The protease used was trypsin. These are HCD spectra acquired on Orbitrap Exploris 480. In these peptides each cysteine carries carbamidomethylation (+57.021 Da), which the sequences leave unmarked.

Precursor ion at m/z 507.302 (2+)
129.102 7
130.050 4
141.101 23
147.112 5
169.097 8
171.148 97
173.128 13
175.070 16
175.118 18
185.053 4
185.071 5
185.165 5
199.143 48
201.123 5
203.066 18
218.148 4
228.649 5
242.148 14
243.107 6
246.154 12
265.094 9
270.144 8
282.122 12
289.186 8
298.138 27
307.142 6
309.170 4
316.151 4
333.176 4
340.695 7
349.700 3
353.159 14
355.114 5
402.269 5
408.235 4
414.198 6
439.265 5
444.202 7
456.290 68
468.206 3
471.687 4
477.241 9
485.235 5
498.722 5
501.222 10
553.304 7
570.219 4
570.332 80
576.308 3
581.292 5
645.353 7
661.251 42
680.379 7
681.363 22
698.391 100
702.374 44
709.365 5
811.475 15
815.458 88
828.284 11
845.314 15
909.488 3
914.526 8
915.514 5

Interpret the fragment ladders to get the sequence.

The precursor appears at m/z 507.302 with charge 2+; its neutral mass is 1012.589 Da.

With water plus a proton (19.018) as the starting point, the y ladder from the C-terminus reads:
y1 147.112: +128.094 = K
y2 218.148: +71.036 = A
y3 289.186: +71.038 = A
y4 402.269: +113.083 = L/I
y6 645.353: +243.084 = a gap that may be D + Q, or E + N, or G + W (this step gives no order)
y7 702.374: +57.021 = G
y8 815.458: +113.084 = L/I
y9 914.526: +99.068 = V
Subtract the last y ion from the whole peptide (MH+): 99.07 = V

What the steps support is VVLG[243.084 Da]LAAK; they leave the rest open. Leu and Ile weigh the same, so both are written L.

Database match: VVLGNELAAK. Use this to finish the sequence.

NE weighs 243.086, for the gap of 243.084.
The peptide's calculated mass is 1012.592 Da.

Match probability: 99%
Peak annotations: 147.112 is y_1, 218.148 is y_2, 289.186 is y_3, 402.269 is y_4, 645.353 is y_6, 702.374 is y_7, 815.458 is y_8, 408.235 is y_8++, 914.526 is y_9, 199.143 is b_2, 129.102 is y_1-H2O, 201.123 is y_2-NH3, 171.148 is a_2, 414.198 is internal LGNE